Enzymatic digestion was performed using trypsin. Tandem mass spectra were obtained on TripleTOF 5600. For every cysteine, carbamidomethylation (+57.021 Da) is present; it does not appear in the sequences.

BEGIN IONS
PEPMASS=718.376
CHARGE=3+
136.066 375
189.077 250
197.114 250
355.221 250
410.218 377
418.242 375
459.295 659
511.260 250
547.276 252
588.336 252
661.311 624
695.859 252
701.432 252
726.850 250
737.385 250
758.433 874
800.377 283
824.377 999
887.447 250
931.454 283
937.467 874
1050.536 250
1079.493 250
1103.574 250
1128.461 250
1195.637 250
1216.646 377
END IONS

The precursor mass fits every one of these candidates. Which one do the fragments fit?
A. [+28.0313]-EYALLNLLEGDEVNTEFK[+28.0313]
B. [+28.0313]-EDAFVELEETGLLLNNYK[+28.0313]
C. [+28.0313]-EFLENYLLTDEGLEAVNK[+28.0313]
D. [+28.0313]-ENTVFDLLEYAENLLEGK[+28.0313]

Option C, [+28.0313]-EFLENYLLTDEGLEAVNK[+28.0313]. Series b and y, matched ions: 0 for A, 0 for B, 11 for C and 1 for D.

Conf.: 0.90
Fragment assignments: 459.295 y4; 588.336 y5; 701.432 y6; 758.433 y7; 1103.574 y10; 1216.646 y11; 547.276 b4; 661.311 b5; 824.377 b6; 937.467 b7; 1050.536 b8